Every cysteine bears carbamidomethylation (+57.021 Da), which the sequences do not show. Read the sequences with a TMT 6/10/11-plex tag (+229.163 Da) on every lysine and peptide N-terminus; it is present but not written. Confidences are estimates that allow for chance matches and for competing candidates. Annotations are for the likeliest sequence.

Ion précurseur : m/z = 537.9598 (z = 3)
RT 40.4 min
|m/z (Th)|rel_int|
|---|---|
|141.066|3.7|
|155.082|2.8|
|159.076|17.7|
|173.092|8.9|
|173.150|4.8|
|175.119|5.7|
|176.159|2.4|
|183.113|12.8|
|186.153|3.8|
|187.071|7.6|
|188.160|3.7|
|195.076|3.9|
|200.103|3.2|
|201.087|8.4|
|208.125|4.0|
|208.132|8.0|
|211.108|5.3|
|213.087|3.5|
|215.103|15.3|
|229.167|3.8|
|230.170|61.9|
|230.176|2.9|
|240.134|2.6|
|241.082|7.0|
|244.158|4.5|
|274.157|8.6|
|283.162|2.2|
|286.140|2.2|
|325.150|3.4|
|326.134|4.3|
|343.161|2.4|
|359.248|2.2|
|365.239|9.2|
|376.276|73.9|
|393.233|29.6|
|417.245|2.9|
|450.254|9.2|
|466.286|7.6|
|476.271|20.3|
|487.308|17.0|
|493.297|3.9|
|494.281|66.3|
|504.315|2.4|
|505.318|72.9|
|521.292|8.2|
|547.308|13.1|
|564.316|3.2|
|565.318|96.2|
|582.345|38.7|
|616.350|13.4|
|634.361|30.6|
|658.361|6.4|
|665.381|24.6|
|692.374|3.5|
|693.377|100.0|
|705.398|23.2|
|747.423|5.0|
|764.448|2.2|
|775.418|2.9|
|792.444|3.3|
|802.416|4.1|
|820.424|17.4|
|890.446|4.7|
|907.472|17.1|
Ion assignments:
  693.38 b4
  565.32 b3
  376.28 y1
  505.32 y2
  494.28 b2
  230.17 tag ion
  634.36 y3
  393.23 b1
  665.38 a4
  705.40 y4
  476.27 b2-H2O
  159.08 DA-CO internal
  820.42 y5
  907.47 b6
  487.31 y2-H2O
  215.10 VD internal
  616.35 y3-H2O
  547.31 b3-H2O
  365.24 a1
  173.09 TA internal
  201.09 AE internal
  187.07 DA internal
  466.29 a2
  890.45 b6-NH3
  244.16 y2-H2O^2+
  802.42 y5-H2O
  792.44 b5
  200.10 AQ internal
  775.42 b5-NH3
  155.08 TA-H2O internal
  343.16 QVD internal
  359.25 y1-NH3
  764.45 a5
  286.14 VDA internal
Rank 1: YTAQVDAEEK
ID confidence: 99%
PTMs: only the fixed ones | Mass error: +1.1 ppm | Share of listed intensity explained: 81% | Bonds covered: 9 of 9 | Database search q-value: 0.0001 | Protein match: ATP synthase peripheral stalk subunit d, mitochondrial (ATP5PD, O75947) | Position in protein: 86-95 | Taxon: Homo sapiens | Observed mass: 1610.858 Da | Residues whose order the peaks leave open: none

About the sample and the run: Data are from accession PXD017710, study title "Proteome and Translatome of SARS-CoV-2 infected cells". Sample: Homo sapiens. Experimental condition: run type: fraction series; material: cells; fraction: 1. The digesting enzyme was trypsin. Mass spectrometer Q Exactive HF, fragmentation HCD.